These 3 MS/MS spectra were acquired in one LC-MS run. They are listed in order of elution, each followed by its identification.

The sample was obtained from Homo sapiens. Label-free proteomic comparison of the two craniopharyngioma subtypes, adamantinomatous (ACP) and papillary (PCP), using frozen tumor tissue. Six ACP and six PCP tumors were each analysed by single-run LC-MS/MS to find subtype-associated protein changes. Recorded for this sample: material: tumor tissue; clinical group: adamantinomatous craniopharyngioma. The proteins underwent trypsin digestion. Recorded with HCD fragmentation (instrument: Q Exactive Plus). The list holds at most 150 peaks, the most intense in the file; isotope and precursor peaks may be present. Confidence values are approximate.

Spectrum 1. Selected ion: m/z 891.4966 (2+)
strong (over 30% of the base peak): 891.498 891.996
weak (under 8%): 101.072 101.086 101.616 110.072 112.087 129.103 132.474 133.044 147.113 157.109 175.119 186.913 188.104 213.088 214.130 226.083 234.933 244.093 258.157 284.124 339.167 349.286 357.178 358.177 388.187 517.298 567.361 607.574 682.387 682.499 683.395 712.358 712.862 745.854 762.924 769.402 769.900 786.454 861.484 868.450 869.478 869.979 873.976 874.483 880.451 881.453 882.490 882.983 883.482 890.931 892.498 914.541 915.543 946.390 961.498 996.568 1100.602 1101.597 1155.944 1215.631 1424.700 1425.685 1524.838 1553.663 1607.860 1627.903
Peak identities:
imm(Q): 101.072
imm(R-NH3): 112.087
y1-H2O: 157.109
y1: 175.119
b2: 258.157
b5: 567.361
b6: 682.387
b6 iso1: 683.395
y14²⁺: 762.924
y7: 786.454
b8: 868.450
prec-H2O²⁺: 882.490
prec²⁺: 891.498
prec²⁺ iso1: 891.996
prec²⁺ iso2: 892.498
y8: 914.541
y8 iso1: 915.543
y10: 1100.602
y10 iso1: 1101.597
y11: 1215.631
y14: 1524.838
b15: 1607.860
Call: RTPVIDADKPVSSQLR
Confidence: 90%
Theoretical neutral mass: 1780.9795 Da
Precursor mass error: -0.5 ppm
From protein: Cytoplasmic dynein 1 heavy chain 1 (DYNC1H1, Q14204)
Residues the ladder does not order: R1-T2, P3-I5, A7-D8, P10-L15

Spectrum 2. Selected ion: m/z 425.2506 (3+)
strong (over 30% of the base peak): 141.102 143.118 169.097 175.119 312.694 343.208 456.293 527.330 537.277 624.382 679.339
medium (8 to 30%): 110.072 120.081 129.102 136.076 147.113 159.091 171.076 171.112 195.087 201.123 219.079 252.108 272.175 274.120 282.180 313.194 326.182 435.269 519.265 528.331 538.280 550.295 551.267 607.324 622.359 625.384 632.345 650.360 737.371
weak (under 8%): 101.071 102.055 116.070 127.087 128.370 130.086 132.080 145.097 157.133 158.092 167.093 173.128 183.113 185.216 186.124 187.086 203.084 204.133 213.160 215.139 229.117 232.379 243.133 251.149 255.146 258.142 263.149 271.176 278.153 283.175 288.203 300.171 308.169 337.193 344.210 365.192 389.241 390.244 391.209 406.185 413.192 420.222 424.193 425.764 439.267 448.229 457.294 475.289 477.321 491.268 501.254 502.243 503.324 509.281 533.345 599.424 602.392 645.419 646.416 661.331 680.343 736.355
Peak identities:
imm(H): 110.072
int(PA-CO): 141.102
int(GL-CO): 143.118
y1-NH3: 158.092
a2: 167.093
int(PA): 169.097
int(GL): 171.112
y1: 175.119
b2: 195.087
int(LT): 215.139
b3: 252.108
int(ALP): 282.180
int(HGL): 308.169
y6²⁺: 312.694
y6²⁺ iso1: 313.194
y3-NH3: 326.182
y3: 343.208
y3 iso1: 344.210
b4: 365.192
y4-NH3: 439.267
b5-H2O: 448.229
y4: 456.293
y4 iso1: 457.294
a6: 509.281
b6-H2O: 519.265
y5: 527.330
y5 iso1: 528.331
b6: 537.277
b6 iso1: 538.280
y6: 624.382
y6 iso1: 625.384
b7-H2O: 632.345
b7: 650.360
Call: GHGLTALPALPAR
Confidence: 99%
Theoretical neutral mass: 1272.7303 Da
Precursor mass error: -0.2 ppm
From protein: Platelet glycoprotein IX (GP9, P14770)
Residues the ladder does not order: G1-H2, T5-A6, P11-A12

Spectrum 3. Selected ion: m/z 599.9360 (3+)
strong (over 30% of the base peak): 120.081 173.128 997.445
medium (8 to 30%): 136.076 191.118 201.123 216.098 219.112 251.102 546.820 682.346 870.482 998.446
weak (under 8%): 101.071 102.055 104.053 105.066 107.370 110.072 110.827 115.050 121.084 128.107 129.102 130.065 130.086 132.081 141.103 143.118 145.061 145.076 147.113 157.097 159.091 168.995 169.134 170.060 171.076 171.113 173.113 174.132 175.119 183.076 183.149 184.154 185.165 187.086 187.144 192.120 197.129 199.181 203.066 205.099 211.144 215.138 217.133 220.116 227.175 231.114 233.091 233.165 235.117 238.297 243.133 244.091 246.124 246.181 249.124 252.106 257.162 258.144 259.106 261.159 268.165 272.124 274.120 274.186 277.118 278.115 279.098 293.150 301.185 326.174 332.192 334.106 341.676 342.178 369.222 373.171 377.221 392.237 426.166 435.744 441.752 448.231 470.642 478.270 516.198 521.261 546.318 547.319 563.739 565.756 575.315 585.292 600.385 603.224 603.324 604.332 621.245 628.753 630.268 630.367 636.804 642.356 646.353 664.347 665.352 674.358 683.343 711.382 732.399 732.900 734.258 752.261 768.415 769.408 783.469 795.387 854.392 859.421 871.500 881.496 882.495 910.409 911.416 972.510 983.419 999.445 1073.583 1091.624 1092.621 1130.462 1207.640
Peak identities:
imm(E): 102.055
imm(H): 110.072
imm(F): 120.081
imm(F) iso1: 121.084
imm(Y): 136.076
y1: 175.119
a2: 251.102
a2 iso1: 252.106
b2: 279.098
y4²⁺: 293.150
y5²⁺: 341.676
y5²⁺ iso1: 342.178
b3: 426.166
y3: 448.231
y9²⁺: 565.756
y4: 585.292
y5: 682.346
y5 iso1: 683.343
y7: 854.392
Call: DYFLEFEGDPHC(cam)LR
Confidence: 99%
Theoretical neutral mass: 1796.7828 Da
Precursor mass error: +1.9 ppm
From protein: Guanine nucleotide-binding protein subunit alpha-13 (GNA13, Q14344)
Residues the ladder does not order: D1-Y2, L4-E5, F6-E7, G8-D9, C12-L13